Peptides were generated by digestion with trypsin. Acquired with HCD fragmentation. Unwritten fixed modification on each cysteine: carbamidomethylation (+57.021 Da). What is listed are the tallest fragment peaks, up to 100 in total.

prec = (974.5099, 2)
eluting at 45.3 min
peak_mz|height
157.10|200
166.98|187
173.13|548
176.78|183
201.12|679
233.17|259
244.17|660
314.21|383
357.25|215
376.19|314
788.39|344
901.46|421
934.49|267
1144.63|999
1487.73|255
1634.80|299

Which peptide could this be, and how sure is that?
SIIFDNNPLSDFVELPK
Posterior probability: 99%

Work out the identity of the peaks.
y2 at 244.17, y3 at 357.25, y8 at 934.49, y10 at 1144.63, y13 at 1487.73, y14 at 1634.80, b2 at 201.12, b3 at 314.21, b8 at 901.46, a2 at 173.13, int IFD at 376.19

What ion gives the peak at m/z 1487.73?
m/z 1487.73 is y13: the last 13 residues (DNNPLSDFVELPK), charge 1+.